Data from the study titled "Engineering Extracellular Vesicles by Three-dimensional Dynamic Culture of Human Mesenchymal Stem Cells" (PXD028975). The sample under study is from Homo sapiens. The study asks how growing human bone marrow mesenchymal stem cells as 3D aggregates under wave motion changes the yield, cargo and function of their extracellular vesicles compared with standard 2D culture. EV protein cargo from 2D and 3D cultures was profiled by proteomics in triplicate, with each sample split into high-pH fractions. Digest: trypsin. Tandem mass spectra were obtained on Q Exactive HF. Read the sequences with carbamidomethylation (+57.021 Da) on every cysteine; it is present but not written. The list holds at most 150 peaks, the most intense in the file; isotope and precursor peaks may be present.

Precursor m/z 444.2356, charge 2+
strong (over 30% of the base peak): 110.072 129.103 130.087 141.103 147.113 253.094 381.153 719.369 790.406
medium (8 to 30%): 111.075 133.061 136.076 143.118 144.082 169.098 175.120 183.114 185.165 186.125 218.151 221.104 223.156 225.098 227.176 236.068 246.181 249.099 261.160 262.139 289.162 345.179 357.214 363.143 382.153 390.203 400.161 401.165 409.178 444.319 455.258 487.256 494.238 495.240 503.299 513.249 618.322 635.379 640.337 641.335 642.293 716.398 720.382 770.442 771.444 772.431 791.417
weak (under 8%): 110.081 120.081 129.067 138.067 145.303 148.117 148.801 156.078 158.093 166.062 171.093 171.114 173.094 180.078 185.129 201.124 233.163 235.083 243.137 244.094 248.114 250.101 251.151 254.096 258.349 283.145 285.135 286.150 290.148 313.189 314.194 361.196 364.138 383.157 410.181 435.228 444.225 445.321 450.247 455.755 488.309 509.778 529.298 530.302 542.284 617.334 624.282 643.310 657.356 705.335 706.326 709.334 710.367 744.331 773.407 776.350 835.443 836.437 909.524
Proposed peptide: DHFLEVK
ID confidence: 0.99
Alternative assignments: none close
Molecular formula: C41H62N10O12
Cleavages seen: 6 of 6
Source protein: Cell migration-inducing and hyaluronan-binding protein (CEMIP, Q8WUJ3)
Measured neutral mass: 886.457 Da
Order not fixed by the main ion series: none
What each peak is:
147.113 → y1
246.181 → y2
488.309 → y4
635.379 → y5
772.431 → y6
253.094 → b2
400.161 → b3
513.249 → b4
642.293 → b5
129.103 → y1-H2O
130.087 → y1-NH3
357.214 → y3-H2O
235.083 → b2-H2O
624.282 → b5-H2O
225.098 → a2
435.228 → precursor-H2O++
390.203 → internal FLE
110.072 → imm. H
120.081 → imm. F
111.075 → imm. H isotope
148.117 → y1 isotope
254.096 → b2 isotope
401.165 → b3 isotope